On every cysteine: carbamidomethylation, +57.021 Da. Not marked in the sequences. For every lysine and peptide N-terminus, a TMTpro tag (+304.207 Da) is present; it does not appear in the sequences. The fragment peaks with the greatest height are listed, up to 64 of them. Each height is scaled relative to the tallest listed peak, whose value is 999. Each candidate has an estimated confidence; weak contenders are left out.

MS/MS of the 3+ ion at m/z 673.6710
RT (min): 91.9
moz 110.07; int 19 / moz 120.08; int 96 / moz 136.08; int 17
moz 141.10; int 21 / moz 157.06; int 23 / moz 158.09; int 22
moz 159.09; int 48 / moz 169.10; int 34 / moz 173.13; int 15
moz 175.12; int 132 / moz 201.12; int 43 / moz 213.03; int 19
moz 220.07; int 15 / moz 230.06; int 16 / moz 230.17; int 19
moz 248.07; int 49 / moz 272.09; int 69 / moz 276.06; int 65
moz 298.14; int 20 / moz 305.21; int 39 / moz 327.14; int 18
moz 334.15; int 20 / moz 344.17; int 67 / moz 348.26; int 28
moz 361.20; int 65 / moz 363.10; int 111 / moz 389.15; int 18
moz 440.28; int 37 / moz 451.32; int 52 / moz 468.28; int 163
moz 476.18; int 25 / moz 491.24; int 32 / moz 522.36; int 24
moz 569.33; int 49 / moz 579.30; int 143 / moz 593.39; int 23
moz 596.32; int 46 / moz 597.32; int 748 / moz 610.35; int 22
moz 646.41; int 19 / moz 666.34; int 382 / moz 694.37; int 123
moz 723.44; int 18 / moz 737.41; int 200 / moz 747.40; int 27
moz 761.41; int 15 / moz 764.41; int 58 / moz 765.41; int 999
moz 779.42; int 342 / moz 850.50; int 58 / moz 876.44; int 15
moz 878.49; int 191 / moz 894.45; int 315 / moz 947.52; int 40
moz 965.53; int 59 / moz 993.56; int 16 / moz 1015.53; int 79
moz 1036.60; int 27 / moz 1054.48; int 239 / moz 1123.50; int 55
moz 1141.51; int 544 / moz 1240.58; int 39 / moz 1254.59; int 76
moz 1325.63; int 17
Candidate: YEPAISCDLSAFWR (prob. 99%)
Elemental formula: C86[13C]7H136N20[15N]2O26S; Theoretical neutral mass: 2017.9892 Da; Explained intensity: 91%; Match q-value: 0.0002; Residues whose order the peaks leave open: A11-F12
Fragment matches: 120.08 (imm F); 136.08 (imm Y); 141.10 (internal-PA-CO); 158.09 (y(1)-NH3); 159.09 (imm W); 169.10 (internal-PA); 173.13 (internal-IS-CO); 175.12 (y(1)); 201.12 (internal-IS); 220.07 (internal-SC-CO); 230.06 (internal-SC-H2O); 248.07 (internal-SC); 276.06 (internal-CD); 305.21 (intact tag); 334.15 (internal-FW); 344.17 (y(2)-NH3); 361.20 (y(2)); 363.10 (internal-SCD); 389.15 (internal-CDL); 440.28 (a(1)); 468.28 (b(1)); 476.18 (internal-ISCD); 491.24 (y(3)-NH3); 569.33 (a(2)); 579.30 (y(4)); 597.32 (b(2)); 666.34 (y(5)); 694.37 (b(3)); 737.41 (a(4)); 747.40 (b(4)-H2O); 761.41 (y(6)-H2O); 765.41 (b(4)); 779.42 (y(6)); 850.50 (a(5)); 876.44 (y(7)-H2O); 878.49 (b(5)); 894.45 (y(7)); 947.52 (b(6)-H2O); 965.53 (b(6)); 1054.48 (y(8)); 1123.50 (y(9)-H2O); 1141.51 (y(9)); 1240.58 (b(8)); 1254.59 (y(10)); 1325.63 (y(11))

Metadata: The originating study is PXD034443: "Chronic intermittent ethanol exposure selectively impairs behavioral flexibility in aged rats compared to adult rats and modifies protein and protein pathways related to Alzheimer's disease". Species: Rattus norvegicus. Sample conditions: material: hippocampus; time: aged (70 weeks old at start); tmt mix: ethanol gavage and water gavage rats; fraction: 17. Enzymatic digestion was performed using trypsin. Instrument for these spectra: Q Exactive HF.